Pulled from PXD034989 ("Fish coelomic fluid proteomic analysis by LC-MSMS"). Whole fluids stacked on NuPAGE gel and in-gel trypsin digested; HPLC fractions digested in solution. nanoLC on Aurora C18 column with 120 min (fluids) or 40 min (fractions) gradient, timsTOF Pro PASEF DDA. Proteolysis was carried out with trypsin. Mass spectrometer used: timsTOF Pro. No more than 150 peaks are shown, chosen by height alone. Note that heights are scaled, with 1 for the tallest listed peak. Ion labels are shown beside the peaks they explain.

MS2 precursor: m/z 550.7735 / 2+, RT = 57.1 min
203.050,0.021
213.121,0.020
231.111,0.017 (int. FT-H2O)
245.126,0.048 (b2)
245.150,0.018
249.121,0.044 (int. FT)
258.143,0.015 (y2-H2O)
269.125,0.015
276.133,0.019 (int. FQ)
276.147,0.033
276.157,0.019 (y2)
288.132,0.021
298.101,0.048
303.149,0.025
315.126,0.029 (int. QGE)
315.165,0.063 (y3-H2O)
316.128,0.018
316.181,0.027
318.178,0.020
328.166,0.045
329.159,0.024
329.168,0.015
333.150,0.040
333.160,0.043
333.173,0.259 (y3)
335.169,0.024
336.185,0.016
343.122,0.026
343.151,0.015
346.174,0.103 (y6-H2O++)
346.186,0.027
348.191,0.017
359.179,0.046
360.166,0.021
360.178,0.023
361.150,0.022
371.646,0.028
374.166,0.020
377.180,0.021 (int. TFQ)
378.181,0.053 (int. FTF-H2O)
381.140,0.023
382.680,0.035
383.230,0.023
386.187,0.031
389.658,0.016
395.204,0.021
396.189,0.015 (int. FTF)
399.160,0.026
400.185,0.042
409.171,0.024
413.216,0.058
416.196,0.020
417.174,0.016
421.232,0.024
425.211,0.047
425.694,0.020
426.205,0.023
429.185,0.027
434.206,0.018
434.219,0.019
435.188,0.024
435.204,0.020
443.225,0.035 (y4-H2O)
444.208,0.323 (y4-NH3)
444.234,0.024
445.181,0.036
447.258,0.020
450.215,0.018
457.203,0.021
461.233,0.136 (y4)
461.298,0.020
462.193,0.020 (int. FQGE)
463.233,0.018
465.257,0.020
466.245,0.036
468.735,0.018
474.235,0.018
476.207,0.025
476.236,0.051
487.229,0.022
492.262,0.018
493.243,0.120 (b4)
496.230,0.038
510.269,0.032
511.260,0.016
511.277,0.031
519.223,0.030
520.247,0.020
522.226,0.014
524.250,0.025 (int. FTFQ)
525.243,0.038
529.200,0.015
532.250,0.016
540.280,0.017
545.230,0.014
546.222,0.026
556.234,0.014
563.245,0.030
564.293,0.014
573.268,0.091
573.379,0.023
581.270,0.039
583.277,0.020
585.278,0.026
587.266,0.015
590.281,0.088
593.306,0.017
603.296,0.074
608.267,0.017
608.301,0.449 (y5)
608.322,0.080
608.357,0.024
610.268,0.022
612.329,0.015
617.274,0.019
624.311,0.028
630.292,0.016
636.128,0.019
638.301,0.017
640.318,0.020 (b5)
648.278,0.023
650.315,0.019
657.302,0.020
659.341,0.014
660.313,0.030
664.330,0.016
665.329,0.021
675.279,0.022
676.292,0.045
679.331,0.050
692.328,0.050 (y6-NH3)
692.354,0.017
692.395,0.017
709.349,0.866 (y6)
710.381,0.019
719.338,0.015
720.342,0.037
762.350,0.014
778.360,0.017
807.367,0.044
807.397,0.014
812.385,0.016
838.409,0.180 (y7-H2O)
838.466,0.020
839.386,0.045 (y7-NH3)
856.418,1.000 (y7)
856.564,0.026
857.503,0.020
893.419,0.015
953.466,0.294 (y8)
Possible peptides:
1. FPFTFQGEK	99%
Mods: none; Molecular formula: C54H73N11O14; Error: -1.3 ppm; Share of listed intensity explained: 57%; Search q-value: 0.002; Measured neutral mass: 1099.532 Da; Order not fixed by the main ion series: E8-K9